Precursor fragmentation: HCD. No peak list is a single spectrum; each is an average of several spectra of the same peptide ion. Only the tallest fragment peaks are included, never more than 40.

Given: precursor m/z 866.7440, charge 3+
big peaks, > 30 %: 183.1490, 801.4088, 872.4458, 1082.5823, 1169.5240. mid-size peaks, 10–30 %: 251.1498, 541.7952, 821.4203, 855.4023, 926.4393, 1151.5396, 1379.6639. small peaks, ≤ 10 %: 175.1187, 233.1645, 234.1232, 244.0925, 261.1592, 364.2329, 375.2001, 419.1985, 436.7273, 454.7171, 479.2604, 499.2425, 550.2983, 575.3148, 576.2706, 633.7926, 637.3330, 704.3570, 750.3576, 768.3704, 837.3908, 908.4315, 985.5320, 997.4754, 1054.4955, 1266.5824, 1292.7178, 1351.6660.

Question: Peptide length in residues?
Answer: It has 24 residues.

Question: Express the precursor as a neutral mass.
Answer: Applying (m/z − 1.00728) × 3 yields 2597.210 Da.

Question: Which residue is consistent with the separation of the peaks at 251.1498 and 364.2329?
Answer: The spacing comes out at 113.0831. That corresponds to leucine or isoleucine (L/I), residue mass 113.0841.

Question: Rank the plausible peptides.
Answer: IHLDASMSC[Carbamidomethyl]ADDSIPLAPETVAER (98%)

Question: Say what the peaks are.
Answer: {"y1": 175.1187, "y3": 375.2001, "y5": 575.3148, "y6": 704.3570, "y7": 801.4088, "y8": 872.4458, "y8++": 436.7273, "y9": 985.5320, "y10": 1082.5823, "y10++": 541.7952, "b2": 251.1498, "b3": 364.2329, "b4": 479.2604, "b5": 550.2983, "b6": 637.3330, "b7": 768.3704, "b8": 855.4023, "b7-H2O": 750.3576, "b8-H2O": 837.3908, "b8-H2O++": 419.1985}

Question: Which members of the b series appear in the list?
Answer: b2, b3, b4, b5, b6, b7 and b8.

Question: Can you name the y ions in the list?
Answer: y1, y3, y5, y6, y7, y8, y9 and y10.